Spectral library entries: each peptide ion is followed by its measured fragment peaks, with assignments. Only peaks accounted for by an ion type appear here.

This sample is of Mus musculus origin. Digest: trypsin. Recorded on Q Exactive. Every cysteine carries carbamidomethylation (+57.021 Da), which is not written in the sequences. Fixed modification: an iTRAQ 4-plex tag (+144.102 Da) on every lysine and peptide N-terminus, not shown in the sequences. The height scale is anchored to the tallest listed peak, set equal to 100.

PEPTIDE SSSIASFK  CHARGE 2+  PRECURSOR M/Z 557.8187
(120.081 6) [imm(F)],(145.108 41) [tag ion],(204.145 15) [a1],(232.141 27) [b1],
(291.181 5) [a2],(291.215 100) [y1],(319.173 9) [b2],(378.211 12) [a3],
(388.195 34) [b3-H2O],(406.205 42) [b3],(438.283 47) [y2],(491.295 19) [a4],
(501.279 25) [b4-H2O],(507.305 6) [y3-H2O],(519.289 18) [b4],(525.315 65) [y3],
(548.817 9) [parent-H2O 2+],(578.342 7) [y4-H2O],(590.327 20) [b5],(596.353 75) [y4],
(659.349 11) [b6-H2O],(677.359 8) [b6],(709.438 17) [y5],(796.471 14) [y6],
(806.416 3) [b7-H2O],(865.490 4) [y7-H2O],(883.501 26) [y7]
Probability: 99%

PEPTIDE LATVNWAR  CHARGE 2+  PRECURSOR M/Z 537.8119
(145.108 62) [tag ion],(158.092 12) [y1-NH3],(159.092 26) [imm(W)],(175.119 66) [y1],
(229.129 7) [y2-NH3],(230.198 13) [a1],(246.156 11) [y2],(258.193 15) [b1],
(329.231 7) [b2],(412.267 14) [b3-H2O],(415.208 9) [y3-NH3],(430.279 12) [b3],
(511.335 6) [b4-H2O],(529.253 9) [y4-NH3],(529.347 7) [b4],(546.277 14) [y4],
(643.390 30) [b5],(645.347 15) [y5],(746.398 26) [y6],(817.433 100) [y7]
Probability: 99%

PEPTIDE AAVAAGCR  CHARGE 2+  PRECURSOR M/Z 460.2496
(112.087 7) [imm(R-NH3)],(133.043 13) [imm(C(cam))],(143.082 3) [internal-AA],(143.118 4) [internal-AV-CO],
(145.108 30) [tag ion],(158.092 20) [y1-NH3],(171.113 5) [internal-AV],(175.119 48) [y1],
(188.150 26) [a1],(216.146 33) [b1],(218.059 13) [internal-GC],(242.150 20) [internal-AVA],
(259.188 13) [a2],(287.183 47) [b2],(289.096 8) [internal-AGC],(313.187 14) [internal-AVAA],
(318.123 23) [y2-NH3],(335.149 4) [y2],(358.257 28) [a3],(360.133 4) [internal-AAGC],
(375.144 35) [y3-NH3],(386.252 45) [b3],(392.170 12) [y3],(429.293 3) [a4],
(446.181 23) [y4-NH3],(457.289 43) [b4],(463.208 25) [y4],(517.219 15) [y5-NH3],
(528.326 15) [b5],(534.245 73) [y5],(585.349 10) [b6],(616.286 5) [y6-NH3],
(633.314 43) [y6],(687.325 5) [y7-NH3],(704.351 100) [y7]
Probability: 99%

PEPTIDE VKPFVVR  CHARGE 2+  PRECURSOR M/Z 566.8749
(145.108 38) [tag ion],(158.092 12) [y1-NH3],(175.119 99) [y1],(216.182 13) [a1],
(217.133 5) [internal-PF-CO],(244.177 17) [b1],(245.128 15) [internal-PF],(257.161 10) [y2-NH3],
(274.187 8) [y2],(344.196 19) [internal-PFV],(356.229 4) [y3-NH3],(380.751 35) [b4 2+],
(430.285 30) [b5 2+],(443.265 6) [internal-PFVV],(445.290 18) [y6 2+],(479.820 7) [b6 2+],
(488.381 12) [a2],(516.375 41) [b2],(517.326 5) [internal-KPF],(520.323 6) [y4],
(557.867 4) [parent-H2O 2+],(558.363 12) [parent-NH3 2+],(600.351 14) [y5-NH3],(616.394 14) [internal-KPFV],
(617.377 100) [y5],(732.501 11) [a4],(760.497 27) [b4],(831.569 16) [a5],
(859.565 27) [b5],(872.549 9) [y6-NH3],(889.575 56) [y6],(958.631 11) [b6]
Probability: 99%

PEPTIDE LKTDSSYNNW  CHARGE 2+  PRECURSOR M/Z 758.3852
(136.076 68) [imm(Y)],(145.109 34) [tag ion],(159.092 100) [imm(W)],(205.097 10) [y1],
(302.114 16) [y2-NH3],(417.252 23) [b5 2+],(451.763 40) [b6-H2O 2+],(460.768 37) [b6 2+],
(489.279 12) [internal-KTD],(502.395 9) [a2],(530.390 24) [b2],(533.295 9) [b7-H2O 2+],
(599.322 28) [b8 2+],(613.428 12) [b3-H2O],(746.467 68) [b4],(815.489 16) [b5-H2O],
(833.500 12) [b5],(892.535 16) [a6],(902.519 38) [b6-H2O],(920.530 19) [b6],
(1065.583 8) [b7-H2O],(1197.638 12) [b8]
Probability: 99%